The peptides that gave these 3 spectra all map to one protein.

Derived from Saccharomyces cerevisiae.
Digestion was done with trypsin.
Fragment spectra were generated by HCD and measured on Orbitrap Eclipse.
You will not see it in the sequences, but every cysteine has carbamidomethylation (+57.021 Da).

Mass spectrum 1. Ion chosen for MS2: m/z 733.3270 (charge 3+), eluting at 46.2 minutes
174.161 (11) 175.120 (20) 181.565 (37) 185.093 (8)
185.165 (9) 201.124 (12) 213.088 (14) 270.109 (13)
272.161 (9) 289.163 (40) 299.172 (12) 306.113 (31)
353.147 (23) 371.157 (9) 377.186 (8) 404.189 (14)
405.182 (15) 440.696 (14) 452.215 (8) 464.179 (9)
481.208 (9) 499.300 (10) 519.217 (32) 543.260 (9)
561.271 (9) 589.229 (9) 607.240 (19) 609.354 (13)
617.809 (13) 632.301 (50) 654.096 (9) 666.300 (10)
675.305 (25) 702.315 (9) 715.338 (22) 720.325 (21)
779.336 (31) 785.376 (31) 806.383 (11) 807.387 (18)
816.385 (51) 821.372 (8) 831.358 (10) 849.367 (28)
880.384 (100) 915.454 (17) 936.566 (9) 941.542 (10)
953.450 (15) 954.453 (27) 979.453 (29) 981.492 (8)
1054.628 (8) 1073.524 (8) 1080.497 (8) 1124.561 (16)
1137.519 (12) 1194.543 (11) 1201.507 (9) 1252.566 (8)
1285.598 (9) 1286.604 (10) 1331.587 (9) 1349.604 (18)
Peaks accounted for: 175.120 (y1 +R), 289.163 (y2 +N), 404.189 (y3 +D), 519.217 (y4 +D), 632.301 (y5 +L), 779.336 (y6 +M(ox)), 880.384 (y7 +T), 440.696 (y7++), 979.453 (y8 +V), 1080.497 (y9 +T), 1137.519 (y10 +G), 1349.604 (y12 +PD), 675.305 (y12++), 306.113 (b3 +TGM(ox)), 405.182 (b4 +V), 607.240 (b6 +SD), 720.325 (b7 +I), 849.367 (b8 +E), 715.338 (y6-CH4SO), 816.385 (y7-CH4SO), 915.454 (y8-CH4SO), 1073.524 (y10-CH4SO), 1285.598 (y12-CH4SO), 1331.587 (y12-H2O), 666.300 (y12-H2O++), 589.229 (b6-H2O), 702.315 (b7-H2O), 831.358 (b8-H2O), 1201.507 (b12-H2O), 377.186 (a4), 821.372 (a8), 185.093 (int(PD-CO)), 201.124 (int(TV)), 213.088 (int(PD)), 270.109 (int(PDG)), 371.157 (int(PDGT)), 1286.604 (y12-CH4SO isotope)
Likeliest peptide: TGM(ox)VSDIEPDGTVTM(ox)LDDNR
How sure: secure, 99%

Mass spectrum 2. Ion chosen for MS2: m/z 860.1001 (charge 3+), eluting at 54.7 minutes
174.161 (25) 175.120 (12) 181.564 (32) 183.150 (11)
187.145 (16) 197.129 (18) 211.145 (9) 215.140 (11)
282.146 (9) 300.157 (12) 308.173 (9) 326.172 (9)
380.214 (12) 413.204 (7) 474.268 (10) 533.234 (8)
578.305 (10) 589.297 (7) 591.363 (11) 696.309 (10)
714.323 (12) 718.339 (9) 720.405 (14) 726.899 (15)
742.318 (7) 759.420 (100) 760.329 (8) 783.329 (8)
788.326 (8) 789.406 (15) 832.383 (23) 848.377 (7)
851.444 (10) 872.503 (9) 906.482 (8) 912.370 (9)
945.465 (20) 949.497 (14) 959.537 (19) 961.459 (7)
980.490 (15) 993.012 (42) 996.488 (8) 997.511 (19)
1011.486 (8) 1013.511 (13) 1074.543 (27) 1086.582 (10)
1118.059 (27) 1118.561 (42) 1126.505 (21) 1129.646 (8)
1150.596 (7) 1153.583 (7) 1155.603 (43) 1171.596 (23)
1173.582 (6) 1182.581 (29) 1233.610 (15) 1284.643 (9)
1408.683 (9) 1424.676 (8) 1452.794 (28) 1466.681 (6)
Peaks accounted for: 175.120 (y1 +R), 759.420 (y6), 380.214 (y6++), 872.503 (y7 +I), 959.537 (y8 +S), 1129.646 (y9 +K(ac)), 1452.794 (y12 +PPE), 726.899 (y12++), 949.497 (y16++), 993.012 (y17++ +S), 1074.543 (y18++ +Y), 1118.059 (y19++ +S), 1182.581 (y20++ +E), 215.140 (b2 +LT), 1011.486 (b9), 1126.505 (b10 +D), 1173.582 (y20-H2O++), 197.129 (b2-H2O), 326.172 (b3-H2O), 413.204 (b4-H2O), 187.145 (a2), 183.150 (int(IP-CO)), 211.145 (int(IP)), 282.146 (int(EK(ac)-H2O)), 300.157 (int(EK(ac))), 1118.561 (y19++ isotope)
Likeliest peptide: LTESYSSSRDPPEK(ac)SIPLCTLR
How sure: secure, 99%

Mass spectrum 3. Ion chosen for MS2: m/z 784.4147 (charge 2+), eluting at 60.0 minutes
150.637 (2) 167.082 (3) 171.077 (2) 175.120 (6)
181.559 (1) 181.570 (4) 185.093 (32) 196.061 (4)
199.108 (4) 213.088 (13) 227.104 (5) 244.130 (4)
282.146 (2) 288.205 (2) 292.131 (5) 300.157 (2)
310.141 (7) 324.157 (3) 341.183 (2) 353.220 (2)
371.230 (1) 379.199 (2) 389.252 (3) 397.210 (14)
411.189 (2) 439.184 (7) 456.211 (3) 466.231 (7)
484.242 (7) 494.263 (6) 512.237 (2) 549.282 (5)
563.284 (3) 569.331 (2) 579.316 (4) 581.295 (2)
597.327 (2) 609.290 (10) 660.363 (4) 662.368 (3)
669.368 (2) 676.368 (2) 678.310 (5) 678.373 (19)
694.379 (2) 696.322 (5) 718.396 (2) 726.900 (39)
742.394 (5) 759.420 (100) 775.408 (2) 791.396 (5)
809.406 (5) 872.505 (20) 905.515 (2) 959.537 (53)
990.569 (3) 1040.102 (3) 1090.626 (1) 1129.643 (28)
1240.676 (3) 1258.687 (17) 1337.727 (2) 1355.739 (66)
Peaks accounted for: 175.120 (y1 +R), 288.205 (y2 +L), 389.252 (y3 +T), 549.282 (y4 +C), 662.368 (y5 +L), 759.420 (y6 +P), 872.505 (y7 +I), 959.537 (y8 +S), 1129.643 (y9 +K(ac)), 1258.687 (y10 +E), 1355.739 (y11 +P), 678.373 (y11++), 726.900 (y12++ +P), 213.088 (b2 +DP), 310.141 (b3 +P), 439.184 (b4 +E), 609.290 (b5 +K(ac)), 696.322 (b6 +S), 809.406 (b7 +I), 742.394 (y6-NH3), 1240.676 (y10-H2O), 1337.727 (y11-H2O), 669.368 (y11-H2O++), 292.131 (b3-H2O), 678.310 (b6-H2O), 791.396 (b7-H2O), 185.093 (a2), 282.146 (a3), 411.189 (a4), 581.295 (a5), 775.408 (precursor-H2O++), 199.108 (int(PE-CO)), 227.104 (int(PE)), 300.157 (int(EK(ac))), 324.157 (int(PPE)), 353.220 (int(K(ac)SI-H2O)), 371.230 (int(K(ac)SI)), 379.199 (int(PEK(ac)-H2O)), 397.210 (int(PEK(ac))), 484.242 (int(PEK(ac)S)), 494.263 (int(PPEK(ac))), 597.327 (int(PEK(ac)SI)), 694.379 (int(PPEK(ac)SI))
Likeliest peptide: DPPEK(ac)SIPLCTLR
How sure: secure, 99%

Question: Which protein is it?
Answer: Ubiquitin-activating enzyme E1 1 (UBA1, P22515).

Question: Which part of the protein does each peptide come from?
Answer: TGMVSDIEPDGTVTMLDDNR (183-202), LTESYSSSRDPPEKSIPLCTLR (582-603), DPPEKSIPLCTLR (591-603).

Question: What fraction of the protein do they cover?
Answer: 42 of 1024 amino acid residues (4%).